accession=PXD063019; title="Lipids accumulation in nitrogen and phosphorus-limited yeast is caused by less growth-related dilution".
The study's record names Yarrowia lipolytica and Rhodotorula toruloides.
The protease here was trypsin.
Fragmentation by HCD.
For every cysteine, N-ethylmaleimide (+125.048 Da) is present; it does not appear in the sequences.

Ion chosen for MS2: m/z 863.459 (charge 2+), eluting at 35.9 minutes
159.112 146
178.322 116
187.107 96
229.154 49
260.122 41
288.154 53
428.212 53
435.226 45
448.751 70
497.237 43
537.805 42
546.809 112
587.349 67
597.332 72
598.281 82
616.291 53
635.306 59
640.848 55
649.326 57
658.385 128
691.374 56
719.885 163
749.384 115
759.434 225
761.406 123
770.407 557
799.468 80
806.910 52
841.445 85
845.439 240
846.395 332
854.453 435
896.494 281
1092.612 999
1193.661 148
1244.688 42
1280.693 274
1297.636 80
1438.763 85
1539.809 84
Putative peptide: SVTGTSTPVHTATTRPL
Estimated confidence: high, 99%
Other contenders: n/a
PTMs: none
Chemical formula: C73H124N22O26
Bond coverage: 11 of 16
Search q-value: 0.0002
Cleavage: one end was not made by the enzyme
Peak annotations: 159.11 a2, 187.11 b2, 229.15 y2, 260.12 int. TGT, 288.15 b3, 428.21 b5-H2O, 448.75 y8²⁺, 537.81 y10-H2O²⁺, 546.81 y10²⁺, 587.35 y5, 597.33 y11²⁺, 616.29 b7-H2O, 640.85 y12²⁺, 658.39 y6, 691.37 y13²⁺, 719.89 y14²⁺, 749.38 b15²⁺, 759.43 y7, 761.41 y15-H2O²⁺, 770.41 y15²⁺, 854.45 prec-H2O²⁺, 896.49 y8, 1092.61 y10, 1193.66 y11, 1280.69 y12, 1438.76 y14, 1539.81 y15